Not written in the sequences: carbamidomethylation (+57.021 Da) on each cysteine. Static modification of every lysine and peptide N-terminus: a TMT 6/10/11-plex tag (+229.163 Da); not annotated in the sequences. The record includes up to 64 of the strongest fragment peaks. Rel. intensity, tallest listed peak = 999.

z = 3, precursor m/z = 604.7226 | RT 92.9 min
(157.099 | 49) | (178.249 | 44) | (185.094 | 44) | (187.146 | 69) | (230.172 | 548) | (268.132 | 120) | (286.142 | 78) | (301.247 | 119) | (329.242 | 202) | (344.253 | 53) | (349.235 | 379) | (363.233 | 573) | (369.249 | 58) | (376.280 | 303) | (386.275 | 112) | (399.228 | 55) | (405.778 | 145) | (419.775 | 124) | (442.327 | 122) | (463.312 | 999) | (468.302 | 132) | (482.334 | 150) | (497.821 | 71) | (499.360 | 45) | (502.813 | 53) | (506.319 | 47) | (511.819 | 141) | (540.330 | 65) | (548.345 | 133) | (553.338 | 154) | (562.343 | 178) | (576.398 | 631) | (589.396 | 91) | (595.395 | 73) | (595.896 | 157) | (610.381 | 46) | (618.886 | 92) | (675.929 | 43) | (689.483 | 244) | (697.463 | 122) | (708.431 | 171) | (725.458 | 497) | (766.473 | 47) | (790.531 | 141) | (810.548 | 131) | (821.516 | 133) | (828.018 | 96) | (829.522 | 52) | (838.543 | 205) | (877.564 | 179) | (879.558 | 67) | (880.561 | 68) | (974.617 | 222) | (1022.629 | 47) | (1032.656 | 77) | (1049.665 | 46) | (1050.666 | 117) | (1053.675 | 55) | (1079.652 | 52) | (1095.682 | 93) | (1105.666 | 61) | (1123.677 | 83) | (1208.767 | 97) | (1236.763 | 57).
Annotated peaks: 376.280: y_1, 463.312: y_2, 576.398: y_3, 689.483: y_4, 790.531: y_5, 877.564: y_6, 974.617: y_7, 386.275: b_1, 499.360: b_2, 725.458: b_4, 363.233: b_4++, 838.543: b_5, 419.775: b_5++, 468.302: b_6++, 1022.629: b_7, 511.819: b_7++, 1123.677: b_8, 562.343: b_8++, 1236.763: b_9, 618.886: b_9++, 482.334: b_2-NH3, 708.431: b_4-NH3, 821.516: b_5-NH3, 502.813: b_7-H2O++, 1105.666: b_8-H2O, 553.338: b_8-H2O++, 697.463: a_4, 810.548: a_5, 1095.682: a_8, 1208.767: a_9, 157.099: int. PS-CO, 185.094: int. PS, 268.132: int. PST-H2O, 286.142: int. PST, 399.228: int. IPST, 230.172: tag ion
Suggested sequence: RIPEIPSTLISK (prob. 0.99)
Mods: only the fixed ones
Intensity explained: 73%
Bonds covered: 10 of 11
Taxon: Desulfitobacterium hafniense
Order not fixed by the main ion series: P3-E4

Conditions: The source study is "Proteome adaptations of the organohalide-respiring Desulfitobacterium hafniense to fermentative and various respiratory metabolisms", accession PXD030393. Material from Desulfitobacterium hafniense DCB-2 was analysed. The sample: strain: DCB-2; material: cells; extract: OFF-Gel peptide fraction; fraction: 12. Digestion protease: trypsin. The instrument was Orbitrap Fusion Lumos, and the fragmentation method was HCD.